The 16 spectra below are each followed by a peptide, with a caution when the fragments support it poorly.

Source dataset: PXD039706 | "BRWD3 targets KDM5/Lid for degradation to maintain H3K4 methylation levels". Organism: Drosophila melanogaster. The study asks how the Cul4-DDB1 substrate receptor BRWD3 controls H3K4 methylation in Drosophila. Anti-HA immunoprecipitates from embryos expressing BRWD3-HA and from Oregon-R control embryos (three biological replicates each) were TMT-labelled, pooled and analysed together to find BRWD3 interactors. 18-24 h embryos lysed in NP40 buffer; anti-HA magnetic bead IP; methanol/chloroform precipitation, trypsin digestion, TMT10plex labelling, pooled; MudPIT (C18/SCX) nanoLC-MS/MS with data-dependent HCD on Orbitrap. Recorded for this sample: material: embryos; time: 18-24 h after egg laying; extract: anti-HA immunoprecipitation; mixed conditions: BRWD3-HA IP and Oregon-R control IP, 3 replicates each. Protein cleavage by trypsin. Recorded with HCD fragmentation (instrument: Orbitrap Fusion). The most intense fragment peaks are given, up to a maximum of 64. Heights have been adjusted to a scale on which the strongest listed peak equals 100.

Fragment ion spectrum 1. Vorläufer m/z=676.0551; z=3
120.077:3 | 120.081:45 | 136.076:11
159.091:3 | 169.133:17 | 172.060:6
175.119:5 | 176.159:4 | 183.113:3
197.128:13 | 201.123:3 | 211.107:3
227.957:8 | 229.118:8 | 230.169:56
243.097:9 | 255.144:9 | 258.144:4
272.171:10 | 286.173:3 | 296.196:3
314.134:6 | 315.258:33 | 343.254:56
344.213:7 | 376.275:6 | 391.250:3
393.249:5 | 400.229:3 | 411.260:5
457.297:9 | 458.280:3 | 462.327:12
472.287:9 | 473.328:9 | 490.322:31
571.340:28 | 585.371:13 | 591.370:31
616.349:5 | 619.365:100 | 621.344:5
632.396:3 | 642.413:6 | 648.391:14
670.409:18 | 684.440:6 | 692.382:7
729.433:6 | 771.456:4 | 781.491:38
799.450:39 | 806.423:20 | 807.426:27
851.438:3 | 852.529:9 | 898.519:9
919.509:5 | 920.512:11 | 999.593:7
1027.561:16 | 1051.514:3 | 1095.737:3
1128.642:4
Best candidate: [TMT6plex]-NINVEVEFAPVITVPR
How sure: confident
Error: -1.3 ppm
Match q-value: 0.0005
Fragment matches: 120.081 (immonium F) | 175.119 (y1) | 230.169 (cleaved tag) | 255.144 (y2-NH3) | 272.171 (y2) | 344.213 (b1) | 391.250 (y7++) | 411.260 (int. PVIT) | 457.297 (b2) | 472.287 (y4) | 571.340 (b3) | 585.371 (y5) | 642.413 (a4) | 670.409 (b4) | 684.440 (y6) | 771.456 (a5) | 781.491 (y7) | 799.450 (b5) | 852.529 (y8) | 898.519 (b6) | 999.593 (y9) | 1027.561 (b7) | 1128.642 (y10)

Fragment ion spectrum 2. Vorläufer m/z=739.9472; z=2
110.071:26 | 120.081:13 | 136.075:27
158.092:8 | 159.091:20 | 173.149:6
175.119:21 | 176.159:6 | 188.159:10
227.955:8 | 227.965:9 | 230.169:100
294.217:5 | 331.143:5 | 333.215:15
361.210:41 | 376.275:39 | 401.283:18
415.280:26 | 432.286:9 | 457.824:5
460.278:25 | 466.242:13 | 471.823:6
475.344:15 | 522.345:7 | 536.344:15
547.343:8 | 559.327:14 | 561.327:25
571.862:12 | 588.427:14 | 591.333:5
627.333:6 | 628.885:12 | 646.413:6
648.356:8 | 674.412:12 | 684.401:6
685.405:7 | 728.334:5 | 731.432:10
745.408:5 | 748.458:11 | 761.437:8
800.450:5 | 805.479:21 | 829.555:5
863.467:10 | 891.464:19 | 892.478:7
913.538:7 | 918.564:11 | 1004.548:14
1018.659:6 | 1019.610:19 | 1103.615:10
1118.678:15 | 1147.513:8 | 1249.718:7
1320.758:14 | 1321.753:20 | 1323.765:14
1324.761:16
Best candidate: [TMT6plex]-MVTLGC[Carbamidomethyl]LVK[TMT6plex]
How sure: confident
Error: +2.2 ppm
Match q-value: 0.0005
Fragment matches: 230.169 (cleaved tag) | 331.143 (int. LGC[Carbamidomethyl]) | 333.215 (a1) | 361.210 (b1) | 376.275 (y1) | 432.286 (a2) | 460.278 (b2) | 475.344 (y2) | 561.327 (b3) | 588.427 (y3) | 646.413 (a4) | 674.412 (b4) | 731.432 (b5) | 748.458 (y4) | 805.479 (y5) | 863.467 (a6) | 891.464 (b6) | 918.564 (y6) | 1004.548 (b7) | 1019.610 (y7) | 1103.615 (b8) | 1118.678 (y8)

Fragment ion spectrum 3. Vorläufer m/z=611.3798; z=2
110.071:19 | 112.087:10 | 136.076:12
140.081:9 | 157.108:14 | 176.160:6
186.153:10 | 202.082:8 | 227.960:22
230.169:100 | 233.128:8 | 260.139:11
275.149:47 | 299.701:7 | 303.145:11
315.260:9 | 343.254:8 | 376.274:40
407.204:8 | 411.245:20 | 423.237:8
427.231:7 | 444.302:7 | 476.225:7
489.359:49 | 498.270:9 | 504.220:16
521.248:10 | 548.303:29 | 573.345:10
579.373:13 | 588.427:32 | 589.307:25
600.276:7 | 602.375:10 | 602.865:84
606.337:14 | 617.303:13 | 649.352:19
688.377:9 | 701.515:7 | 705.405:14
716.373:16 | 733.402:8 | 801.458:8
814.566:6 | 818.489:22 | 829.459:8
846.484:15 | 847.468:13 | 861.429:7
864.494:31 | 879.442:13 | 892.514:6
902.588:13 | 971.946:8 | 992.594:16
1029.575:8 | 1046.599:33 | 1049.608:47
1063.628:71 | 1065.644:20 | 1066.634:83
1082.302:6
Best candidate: RYSNIVLK[TMT6plex]
How sure: confident
Error: +0.5 ppm
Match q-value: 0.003
Fragment matches: 112.087 (immonium R-NH3) | 136.076 (immonium Y) | 230.169 (cleaved tag) | 303.145 (b2-NH3) | 376.274 (y1) | 407.204 (b3) | 489.359 (y2) | 504.220 (b4-NH3) | 521.248 (b4) | 588.427 (y3) | 602.375 (precursor-H2O++) | 602.865 (precursor-NH3++) | 617.303 (b5-NH3) | 701.515 (y4) | 705.405 (a6) | 716.373 (b6-NH3) | 733.402 (b6) | 818.489 (a7) | 829.459 (b7-NH3) | 846.484 (b7) | 902.588 (y6) | 1065.644 (y7)

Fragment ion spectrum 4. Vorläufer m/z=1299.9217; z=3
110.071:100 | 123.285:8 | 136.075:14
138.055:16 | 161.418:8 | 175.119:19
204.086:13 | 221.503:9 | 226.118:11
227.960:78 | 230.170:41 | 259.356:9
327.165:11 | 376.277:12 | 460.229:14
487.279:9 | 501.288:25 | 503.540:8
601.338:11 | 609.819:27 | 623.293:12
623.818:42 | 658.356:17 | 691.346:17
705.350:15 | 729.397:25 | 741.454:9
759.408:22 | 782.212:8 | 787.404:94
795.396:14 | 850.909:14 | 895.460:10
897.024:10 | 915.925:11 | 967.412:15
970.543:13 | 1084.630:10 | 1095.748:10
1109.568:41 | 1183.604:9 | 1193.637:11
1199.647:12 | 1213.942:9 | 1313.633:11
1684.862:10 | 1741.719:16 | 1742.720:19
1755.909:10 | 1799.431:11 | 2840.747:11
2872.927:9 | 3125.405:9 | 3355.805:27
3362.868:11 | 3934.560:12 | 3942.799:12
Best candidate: [TMT6plex]-LEEGEPPQHYYQEPQTPEQQYESWMEQMR via the M+1 peak
How sure: probable
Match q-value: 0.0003
Fragment matches: 110.071 (immonium H) | 136.075 (immonium Y) | 175.119 (y1) | 230.170 (cleaved tag) | 327.165 (int. PQT) | 460.229 (int. PPQH) | 601.338 (b3) | 623.293 (int. PPQHY) | 623.818 (b9++) | 658.356 (b4) | 705.350 (b10++) | 759.408 (a5) | 787.404 (b5) | 850.909 (b12++) | 967.412 (y7) | 1109.568 (b8) | 1741.719 (y13) | 1742.720 (y13 isotope)

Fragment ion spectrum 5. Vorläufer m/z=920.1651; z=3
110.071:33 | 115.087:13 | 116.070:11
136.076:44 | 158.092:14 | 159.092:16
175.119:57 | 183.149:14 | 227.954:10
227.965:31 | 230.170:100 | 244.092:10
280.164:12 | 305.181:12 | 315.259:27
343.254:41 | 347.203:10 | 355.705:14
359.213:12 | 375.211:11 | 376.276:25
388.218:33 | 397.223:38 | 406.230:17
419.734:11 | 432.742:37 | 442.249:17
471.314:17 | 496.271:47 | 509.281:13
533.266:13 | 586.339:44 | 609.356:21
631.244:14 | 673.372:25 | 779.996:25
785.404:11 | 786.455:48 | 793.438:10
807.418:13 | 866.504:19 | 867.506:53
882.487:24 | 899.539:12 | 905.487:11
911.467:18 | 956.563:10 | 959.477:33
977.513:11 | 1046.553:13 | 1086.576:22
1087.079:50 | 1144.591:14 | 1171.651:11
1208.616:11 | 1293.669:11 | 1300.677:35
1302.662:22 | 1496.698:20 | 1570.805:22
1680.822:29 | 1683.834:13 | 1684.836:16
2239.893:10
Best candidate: [TMT6plex]-LQDSLIGTNPGLGFRPLSEQTER via the M+1 peak
How sure: confident
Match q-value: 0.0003
Fragment matches: 158.092 (y1-NH3) | 175.119 (y1) | 230.170 (cleaved tag) | 315.259 (a1) | 343.254 (b1) | 471.314 (b2) | 533.266 (y4) | 586.339 (b3) | 673.372 (b4) | 785.404 (y14-NH3++) | 786.455 (b5) | 899.539 (b6) | 956.563 (b7) | 959.477 (y8) | 977.513 (y18-H2O++) | 1086.576 (y20++) | 1087.079 (y20++ isotope) | 1171.651 (b9) | 1683.834 (y15-NH3) | 1684.836 (y15-NH3 isotope)

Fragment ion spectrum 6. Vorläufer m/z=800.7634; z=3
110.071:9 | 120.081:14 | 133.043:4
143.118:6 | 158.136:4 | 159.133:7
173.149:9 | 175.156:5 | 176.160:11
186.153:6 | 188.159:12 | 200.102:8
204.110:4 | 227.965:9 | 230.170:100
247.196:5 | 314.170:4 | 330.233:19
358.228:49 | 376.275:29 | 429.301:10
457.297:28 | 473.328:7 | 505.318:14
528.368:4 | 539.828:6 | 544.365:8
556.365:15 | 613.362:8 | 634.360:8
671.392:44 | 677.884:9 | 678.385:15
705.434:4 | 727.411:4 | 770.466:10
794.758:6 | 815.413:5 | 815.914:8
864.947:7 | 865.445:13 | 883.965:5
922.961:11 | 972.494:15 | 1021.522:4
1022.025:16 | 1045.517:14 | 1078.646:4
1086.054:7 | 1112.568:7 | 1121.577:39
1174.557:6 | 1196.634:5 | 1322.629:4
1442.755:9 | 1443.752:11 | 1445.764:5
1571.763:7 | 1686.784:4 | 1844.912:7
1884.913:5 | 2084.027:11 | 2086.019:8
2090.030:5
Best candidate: [TMT6plex]-QVVDVC[Carbamidomethyl]DEFSK[TMT6plex]EEK[TMT6plex] via the M+1 peak
How sure: confident
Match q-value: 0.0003
Fragment matches: 120.081 (immonium F) | 133.043 (immonium C(cam)) | 230.170 (cleaved tag) | 314.170 (int. VVD) | 330.233 (a1) | 358.228 (b1) | 376.275 (y1) | 429.301 (a2) | 457.297 (b2) | 505.318 (y2) | 528.368 (a3) | 539.828 (y5++) | 556.365 (b3) | 613.362 (y6++) | 634.360 (y3) | 671.392 (b4) | 677.884 (y7++) | 678.385 (y7++ isotope) | 770.466 (b5) | 794.758 (precursor-NH3+++) | 815.413 (y9++) | 815.914 (y9++ isotope) | 864.947 (y10++) | 865.445 (y10++ isotope) | 1021.522 (y13++) | 1022.025 (y13++ isotope) | 1045.517 (b7) | 1078.646 (y5) | 1174.557 (b8)

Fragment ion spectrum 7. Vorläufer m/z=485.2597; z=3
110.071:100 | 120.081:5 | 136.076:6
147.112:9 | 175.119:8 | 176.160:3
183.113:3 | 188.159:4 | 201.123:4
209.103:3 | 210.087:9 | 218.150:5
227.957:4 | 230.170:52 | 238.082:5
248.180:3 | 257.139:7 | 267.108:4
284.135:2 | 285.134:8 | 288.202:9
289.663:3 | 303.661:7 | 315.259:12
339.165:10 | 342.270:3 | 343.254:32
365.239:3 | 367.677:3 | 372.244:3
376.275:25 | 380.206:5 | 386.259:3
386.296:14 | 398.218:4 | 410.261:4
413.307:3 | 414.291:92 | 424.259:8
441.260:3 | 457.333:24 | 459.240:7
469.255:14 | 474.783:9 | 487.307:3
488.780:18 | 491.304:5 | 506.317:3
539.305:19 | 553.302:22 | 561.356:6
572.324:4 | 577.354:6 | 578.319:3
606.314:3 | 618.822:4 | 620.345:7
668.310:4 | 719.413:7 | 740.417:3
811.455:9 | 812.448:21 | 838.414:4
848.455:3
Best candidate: HFLAHEVEDK[TMT6plex]
How sure: confident
Error: +0.6 ppm
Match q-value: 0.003
Fragment matches: 110.071 (immonium H) | 120.081 (immonium F) | 230.170 (cleaved tag) | 257.139 (a2) | 285.134 (b2) | 303.661 (b5++) | 376.275 (y1) | 380.206 (b3-H2O) | 398.218 (b3) | 441.260 (a4) | 469.255 (b4) | 491.304 (y2) | 578.319 (a5) | 606.314 (b5) | 620.345 (y3) | 719.413 (y4) | 848.455 (y5)

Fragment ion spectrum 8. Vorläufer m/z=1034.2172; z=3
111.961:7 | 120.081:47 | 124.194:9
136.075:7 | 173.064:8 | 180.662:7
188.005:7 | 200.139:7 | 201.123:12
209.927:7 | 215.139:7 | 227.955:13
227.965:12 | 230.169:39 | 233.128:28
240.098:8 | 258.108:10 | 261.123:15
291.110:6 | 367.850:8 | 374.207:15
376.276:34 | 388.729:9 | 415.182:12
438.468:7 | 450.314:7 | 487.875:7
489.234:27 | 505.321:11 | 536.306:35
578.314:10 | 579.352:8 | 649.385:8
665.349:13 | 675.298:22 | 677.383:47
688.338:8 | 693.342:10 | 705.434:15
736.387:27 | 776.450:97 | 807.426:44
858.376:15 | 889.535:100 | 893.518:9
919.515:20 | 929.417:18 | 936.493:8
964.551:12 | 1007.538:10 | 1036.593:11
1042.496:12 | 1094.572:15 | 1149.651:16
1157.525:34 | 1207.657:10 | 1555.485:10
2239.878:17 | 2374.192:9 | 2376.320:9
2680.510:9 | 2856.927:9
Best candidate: [TMT6plex]-NFSVVLPYLDADITDISTVAAEC[Carbamidomethyl]K[TMT6plex] via the M+1 peak
How sure: confident
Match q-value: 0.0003
Fragment matches: 120.081 (immonium F) | 136.075 (immonium Y) | 201.123 (int. IS) | 215.139 (int. IT) | 230.169 (cleaved tag) | 233.128 (int. PY-CO) | 261.123 (int. PY) | 374.207 (int. LPY) | 376.276 (y1) | 415.182 (int. LDAD) | 489.234 (int. PYLD) | 536.306 (y2) | 578.314 (b3) | 649.385 (a4) | 665.349 (y3) | 675.298 (int. PYLDAD) | 677.383 (b4) | 736.387 (y4) | 776.450 (b5) | 807.426 (y5) | 889.535 (b6) | 1007.538 (y7) | 1094.572 (y8) | 1149.651 (b8) | 1207.657 (y9)

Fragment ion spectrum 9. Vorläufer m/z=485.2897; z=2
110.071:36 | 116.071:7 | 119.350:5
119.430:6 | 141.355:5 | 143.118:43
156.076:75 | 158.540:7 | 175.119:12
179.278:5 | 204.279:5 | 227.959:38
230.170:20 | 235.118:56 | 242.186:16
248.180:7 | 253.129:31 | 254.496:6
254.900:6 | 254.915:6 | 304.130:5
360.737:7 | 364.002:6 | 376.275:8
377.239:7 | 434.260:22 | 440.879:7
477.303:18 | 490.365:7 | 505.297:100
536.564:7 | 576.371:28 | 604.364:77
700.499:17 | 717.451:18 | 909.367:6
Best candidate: [TMT6plex]-FGAVIPH
How sure: confident
Error: +0.2 ppm
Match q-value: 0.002
Fragment matches: 110.071 (immonium H) | 156.076 (y1) | 230.170 (cleaved tag) | 235.118 (y2-H2O) | 253.129 (y2) | 377.239 (b1) | 434.260 (b2) | 477.303 (a3) | 505.297 (b3) | 576.371 (a4) | 604.364 (b4) | 717.451 (b5)

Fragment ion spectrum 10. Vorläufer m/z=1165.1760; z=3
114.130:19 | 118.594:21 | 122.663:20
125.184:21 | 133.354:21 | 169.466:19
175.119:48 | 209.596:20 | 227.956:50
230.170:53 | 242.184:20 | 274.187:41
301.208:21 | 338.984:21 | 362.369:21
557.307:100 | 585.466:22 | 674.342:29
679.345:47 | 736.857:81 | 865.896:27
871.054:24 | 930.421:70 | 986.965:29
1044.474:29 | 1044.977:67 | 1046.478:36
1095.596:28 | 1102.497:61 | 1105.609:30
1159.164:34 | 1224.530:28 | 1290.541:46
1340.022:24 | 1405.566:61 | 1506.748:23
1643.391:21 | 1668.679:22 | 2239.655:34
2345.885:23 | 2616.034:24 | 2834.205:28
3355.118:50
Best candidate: [TMT6plex]-ALEAERVDEDDEEELDDEDENEEQLER via the M+1 peak
How sure: probable
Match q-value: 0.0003
Fragment matches: 175.119 (y1) | 230.170 (cleaved tag) | 301.208 (b1) | 557.307 (b8++) | 674.342 (y5) | 679.345 (b10++) | 736.857 (b11++) | 865.896 (b13++) | 930.421 (b14++) | 986.965 (b15++) | 1044.474 (b16++) | 1044.977 (b16++ isotope) | 1046.478 (y8) | 1095.596 (b8-H2O) | 1159.164 (precursor-NH3+++) | 1290.541 (y10) | 1405.566 (y11)

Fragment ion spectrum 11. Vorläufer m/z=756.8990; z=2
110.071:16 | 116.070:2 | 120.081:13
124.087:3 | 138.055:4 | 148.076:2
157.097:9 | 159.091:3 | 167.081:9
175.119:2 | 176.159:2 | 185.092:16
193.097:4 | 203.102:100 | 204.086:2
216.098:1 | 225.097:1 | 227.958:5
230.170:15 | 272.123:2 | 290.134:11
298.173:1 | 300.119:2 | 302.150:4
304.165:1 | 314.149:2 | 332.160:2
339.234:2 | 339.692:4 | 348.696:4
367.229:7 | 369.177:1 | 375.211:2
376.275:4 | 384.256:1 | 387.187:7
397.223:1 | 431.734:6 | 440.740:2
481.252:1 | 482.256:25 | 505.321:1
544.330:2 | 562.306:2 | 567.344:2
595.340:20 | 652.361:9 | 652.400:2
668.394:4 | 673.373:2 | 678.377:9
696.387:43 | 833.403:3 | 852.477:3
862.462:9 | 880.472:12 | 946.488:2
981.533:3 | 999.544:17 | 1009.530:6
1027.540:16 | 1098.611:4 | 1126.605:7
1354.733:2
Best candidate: [TMT6plex]-HDLTPSFVPSPS
How sure: confident
Error: +0.8 ppm
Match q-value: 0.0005
Fragment matches: 110.071 (immonium H) | 120.081 (immonium F) | 185.092 (y2-H2O) | 203.102 (y2) | 230.170 (cleaved tag) | 272.123 (y3-H2O) | 290.134 (y3) | 314.149 (int. PSF-H2O) | 332.160 (int. PSF) | 339.234 (a1) | 367.229 (b1) | 369.177 (y4-H2O) | 387.187 (y4) | 431.734 (b6-H2O++) | 440.740 (b6++) | 482.256 (b2) | 567.344 (a3) | 595.340 (b3) | 668.394 (a4) | 678.377 (b4-H2O) | 696.387 (b4) | 852.477 (a6) | 862.462 (b6-H2O) | 880.472 (b6) | 999.544 (a7) | 1009.530 (b7-H2O) | 1027.540 (b7) | 1098.611 (a8) | 1126.605 (b8)

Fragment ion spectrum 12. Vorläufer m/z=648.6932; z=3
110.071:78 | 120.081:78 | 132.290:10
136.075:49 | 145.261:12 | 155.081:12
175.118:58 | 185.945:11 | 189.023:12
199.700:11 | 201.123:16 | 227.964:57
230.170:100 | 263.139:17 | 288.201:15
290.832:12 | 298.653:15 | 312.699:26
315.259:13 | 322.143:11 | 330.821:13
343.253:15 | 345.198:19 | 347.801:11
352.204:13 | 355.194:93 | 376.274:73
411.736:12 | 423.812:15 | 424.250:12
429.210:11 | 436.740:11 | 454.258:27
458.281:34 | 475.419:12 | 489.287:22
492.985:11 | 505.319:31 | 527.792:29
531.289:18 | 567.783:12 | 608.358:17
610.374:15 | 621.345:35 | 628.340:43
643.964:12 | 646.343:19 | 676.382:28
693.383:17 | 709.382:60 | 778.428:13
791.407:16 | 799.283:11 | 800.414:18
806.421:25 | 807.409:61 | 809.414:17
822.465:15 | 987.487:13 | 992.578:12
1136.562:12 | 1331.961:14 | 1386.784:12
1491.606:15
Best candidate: [TMT6plex]-H[Carbamidomethyl]VADILGFEGNEK[TMT6plex]
How sure: likely
Fragment matches: 110.071 (immonium H) | 120.081 (immonium F) | 230.170 (cleaved tag) | 355.194 (b4++) | 376.274 (y1) | 411.736 (b5++) | 424.250 (b1) | 505.319 (y2) | 676.382 (y4) | 709.382 (b4) | 822.465 (b5) | 992.578 (b7)

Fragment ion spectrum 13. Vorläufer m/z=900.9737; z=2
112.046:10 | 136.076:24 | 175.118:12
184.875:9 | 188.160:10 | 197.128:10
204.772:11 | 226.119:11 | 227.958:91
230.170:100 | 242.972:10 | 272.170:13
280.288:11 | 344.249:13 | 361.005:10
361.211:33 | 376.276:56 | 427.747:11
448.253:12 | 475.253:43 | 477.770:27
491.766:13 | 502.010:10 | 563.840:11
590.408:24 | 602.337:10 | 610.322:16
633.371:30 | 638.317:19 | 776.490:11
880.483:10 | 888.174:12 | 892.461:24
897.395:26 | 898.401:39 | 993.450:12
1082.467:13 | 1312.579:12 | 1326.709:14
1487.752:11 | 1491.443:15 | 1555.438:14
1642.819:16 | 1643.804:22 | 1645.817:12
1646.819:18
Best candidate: [TMT6plex]-MNYSGDQGQTIK[TMT6plex] via the M+1 peak
How sure: confident
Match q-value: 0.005
Fragment matches: 136.076 (immonium Y) | 230.170 (cleaved tag) | 361.211 (b1) | 376.276 (y1) | 475.253 (b2) | 590.408 (y3) | 610.322 (a3) | 638.317 (b3) | 897.395 (b6) | 898.401 (b6 isotope) | 1082.467 (b8)

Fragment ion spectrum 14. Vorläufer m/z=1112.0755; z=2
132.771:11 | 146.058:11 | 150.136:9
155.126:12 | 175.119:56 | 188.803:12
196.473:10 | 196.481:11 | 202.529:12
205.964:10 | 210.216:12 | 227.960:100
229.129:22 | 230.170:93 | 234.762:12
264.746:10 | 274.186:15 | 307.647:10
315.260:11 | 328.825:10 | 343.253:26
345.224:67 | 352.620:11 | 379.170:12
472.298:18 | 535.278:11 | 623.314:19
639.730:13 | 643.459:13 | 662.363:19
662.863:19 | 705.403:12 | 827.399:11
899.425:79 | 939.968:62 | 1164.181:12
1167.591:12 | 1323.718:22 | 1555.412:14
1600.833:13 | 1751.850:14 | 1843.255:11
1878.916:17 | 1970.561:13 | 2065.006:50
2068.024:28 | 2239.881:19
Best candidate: [TMT6plex]-LESEK[TMT6plex]YDFEYDVAR via the M+1 peak
How sure: probable
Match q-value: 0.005
Fragment matches: 175.119 (y1) | 229.129 (y2-NH3) | 230.170 (cleaved tag) | 315.260 (a1) | 343.253 (b1) | 345.224 (y3) | 472.298 (b2) | 623.314 (y5) | 662.363 (b7++) | 662.863 (b7++ isotope) | 899.425 (y7) | 1323.718 (b7)

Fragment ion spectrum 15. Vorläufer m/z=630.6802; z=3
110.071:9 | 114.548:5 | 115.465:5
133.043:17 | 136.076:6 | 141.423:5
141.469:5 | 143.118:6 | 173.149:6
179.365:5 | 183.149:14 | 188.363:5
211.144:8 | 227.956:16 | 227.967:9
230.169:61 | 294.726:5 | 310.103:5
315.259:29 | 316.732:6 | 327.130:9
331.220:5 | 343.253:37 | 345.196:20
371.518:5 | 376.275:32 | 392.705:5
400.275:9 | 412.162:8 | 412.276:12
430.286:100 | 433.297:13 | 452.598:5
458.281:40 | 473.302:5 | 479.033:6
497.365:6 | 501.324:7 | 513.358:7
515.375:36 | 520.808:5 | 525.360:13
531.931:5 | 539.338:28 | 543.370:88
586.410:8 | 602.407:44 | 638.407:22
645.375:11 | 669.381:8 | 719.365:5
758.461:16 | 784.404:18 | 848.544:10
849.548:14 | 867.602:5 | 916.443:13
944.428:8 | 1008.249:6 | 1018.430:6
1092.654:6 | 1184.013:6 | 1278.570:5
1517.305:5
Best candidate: [TMT6plex]-DLPNDC[Carbamidomethyl]PPLVYK[TMT6plex] via the M+1 peak
How sure: confident
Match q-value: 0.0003
Fragment matches: 133.043 (immonium C(cam)) | 136.076 (immonium Y) | 230.169 (cleaved tag) | 327.130 (int. PND) | 345.196 (b1) | 376.275 (y1) | 430.286 (a2) | 458.281 (b2) | 473.302 (y6++) | 539.338 (y2) | 638.407 (y3) | 669.381 (b4) | 784.404 (b5) | 848.544 (y5) | 849.548 (y5 isotope) | 916.443 (a6) | 944.428 (b6)

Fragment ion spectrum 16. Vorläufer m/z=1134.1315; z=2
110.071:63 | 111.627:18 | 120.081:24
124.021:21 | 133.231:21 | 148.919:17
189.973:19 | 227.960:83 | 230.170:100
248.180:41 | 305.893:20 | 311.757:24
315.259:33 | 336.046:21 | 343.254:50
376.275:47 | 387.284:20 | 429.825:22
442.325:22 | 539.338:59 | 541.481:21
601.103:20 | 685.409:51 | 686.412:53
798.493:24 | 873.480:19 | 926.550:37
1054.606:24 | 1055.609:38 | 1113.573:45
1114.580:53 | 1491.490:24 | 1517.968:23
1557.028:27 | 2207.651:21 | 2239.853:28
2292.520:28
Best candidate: [TMT6plex]-IVQDLQQVPQYADYK[TMT6plex] via the M+1 peak
How sure: confident
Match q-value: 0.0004
Fragment matches: 230.170 (cleaved tag) | 315.259 (a1) | 343.254 (b1) | 376.275 (y1) | 442.325 (b2) | 539.338 (y2) | 685.409 (b4) | 686.412 (b4 isotope) | 798.493 (b5) | 926.550 (b6) | 1054.606 (b7) | 1055.609 (b7 isotope) | 1113.573 (y7) | 1114.580 (y7 isotope)